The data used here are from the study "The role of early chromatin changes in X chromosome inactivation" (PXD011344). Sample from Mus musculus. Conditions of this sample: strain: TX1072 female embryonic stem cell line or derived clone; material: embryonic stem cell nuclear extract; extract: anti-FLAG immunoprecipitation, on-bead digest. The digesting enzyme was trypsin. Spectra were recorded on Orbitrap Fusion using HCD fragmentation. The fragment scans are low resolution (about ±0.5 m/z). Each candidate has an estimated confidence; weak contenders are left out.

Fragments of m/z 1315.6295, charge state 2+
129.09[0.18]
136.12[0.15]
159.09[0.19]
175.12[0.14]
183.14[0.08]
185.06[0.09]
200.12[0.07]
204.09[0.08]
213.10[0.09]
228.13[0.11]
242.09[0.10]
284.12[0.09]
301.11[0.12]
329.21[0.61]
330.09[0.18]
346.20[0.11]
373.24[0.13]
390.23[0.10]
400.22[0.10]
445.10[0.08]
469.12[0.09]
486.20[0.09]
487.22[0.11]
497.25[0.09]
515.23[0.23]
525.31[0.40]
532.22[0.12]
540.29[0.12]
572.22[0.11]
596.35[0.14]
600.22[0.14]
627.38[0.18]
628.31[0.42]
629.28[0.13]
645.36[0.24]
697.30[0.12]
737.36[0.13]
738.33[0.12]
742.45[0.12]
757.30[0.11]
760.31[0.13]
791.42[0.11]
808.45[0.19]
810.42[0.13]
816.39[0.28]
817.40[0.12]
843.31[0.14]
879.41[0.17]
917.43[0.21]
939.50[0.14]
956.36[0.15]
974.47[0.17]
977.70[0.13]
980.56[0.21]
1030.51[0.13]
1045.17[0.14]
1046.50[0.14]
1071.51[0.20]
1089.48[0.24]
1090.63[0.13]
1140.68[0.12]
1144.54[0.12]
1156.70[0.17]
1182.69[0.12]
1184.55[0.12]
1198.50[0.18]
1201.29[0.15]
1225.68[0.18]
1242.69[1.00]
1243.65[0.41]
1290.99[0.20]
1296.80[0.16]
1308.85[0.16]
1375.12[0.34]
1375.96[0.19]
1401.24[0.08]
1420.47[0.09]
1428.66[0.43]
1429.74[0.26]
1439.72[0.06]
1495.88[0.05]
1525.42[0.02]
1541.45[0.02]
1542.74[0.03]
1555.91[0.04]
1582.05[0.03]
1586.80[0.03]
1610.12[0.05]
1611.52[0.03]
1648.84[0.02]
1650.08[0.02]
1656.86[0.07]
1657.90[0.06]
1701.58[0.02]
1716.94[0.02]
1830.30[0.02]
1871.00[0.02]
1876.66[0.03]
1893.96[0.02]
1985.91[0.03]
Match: SGSWNLDTLDIDAPDLTSTCPVPGR
Confidence: 99%
Modifications: none
Chemical formula: C112H176N30O41S
Precursor error: +4.4 ppm
Backbone bonds with an ion: 14 of 24
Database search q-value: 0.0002
From protein: E3 ubiquitin-protein ligase TRIM21 (Trim21, Q62191)
Residues: 258-282
Taxon: Mus musculus
Neutral mass: 2629.244 Da
Residues whose order the peaks leave open: S1-N5, T8-L9, D12-A13, P14-D15, S18-T19, P21-V22, P23-G24
Annotated peaks: 159.09 = immonium W; 175.12 = y1; 204.09 = a3; 329.21 = y3; 390.23 = a4; 400.22 = b4-H2O; 515.23 = b5-NH3; 525.31 = y5; 532.22 = b5; 627.38 = b6-H2O; 628.31 = y6; 629.28 = y6 13C; 645.36 = b6; 742.45 = b7-H2O; 760.31 = b7; 816.39 = y8; 817.40 = y8 13C; 843.31 = b8-H2O; 917.43 = y9; 956.36 = b9-H2O; 974.47 = b9; 1030.51 = y10; 1071.51 = b10-H2O; 1089.48 = b10; 1090.63 = b10 13C; 1184.55 = b11-H2O; 1242.69 = y12; 1243.65 = y12 13C; 1428.66 = y14; 1429.74 = y14 13C; 1656.86 = y16; 1657.90 = y16 13C; 1871.00 = y18